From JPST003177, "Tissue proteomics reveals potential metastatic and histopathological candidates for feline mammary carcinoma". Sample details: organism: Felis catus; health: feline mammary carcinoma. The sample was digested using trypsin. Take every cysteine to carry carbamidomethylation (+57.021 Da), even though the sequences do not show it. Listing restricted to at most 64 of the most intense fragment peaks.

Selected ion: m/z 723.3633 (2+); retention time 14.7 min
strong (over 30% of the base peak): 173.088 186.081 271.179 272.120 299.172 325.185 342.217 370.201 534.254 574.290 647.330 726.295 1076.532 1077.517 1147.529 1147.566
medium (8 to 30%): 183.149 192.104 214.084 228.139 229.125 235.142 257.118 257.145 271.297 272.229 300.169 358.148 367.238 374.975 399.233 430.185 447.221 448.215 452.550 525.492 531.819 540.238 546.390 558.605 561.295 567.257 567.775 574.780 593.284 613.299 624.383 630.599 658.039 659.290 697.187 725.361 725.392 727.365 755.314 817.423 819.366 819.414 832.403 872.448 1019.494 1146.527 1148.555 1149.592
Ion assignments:
447.221  y4+
534.254  y5+ +S
647.330  y6+ +L
1019.494  y10+
1076.532  y11+ +G
1147.566  y12+ +A
574.290  y12++
299.172  b4+
370.201  b5+ +A
430.185  y4-NH3+
271.179  a4+
342.217  a5+
Best candidate: AGGLAGSDGLLSGNEK 0.85
PTMs: none
Calculated monoisotopic mass: 1444.7158 Da
Cleavages seen: 6 of 15
Measured neutral mass: 1444.712 Da
Cleavage: one end was not made by the enzyme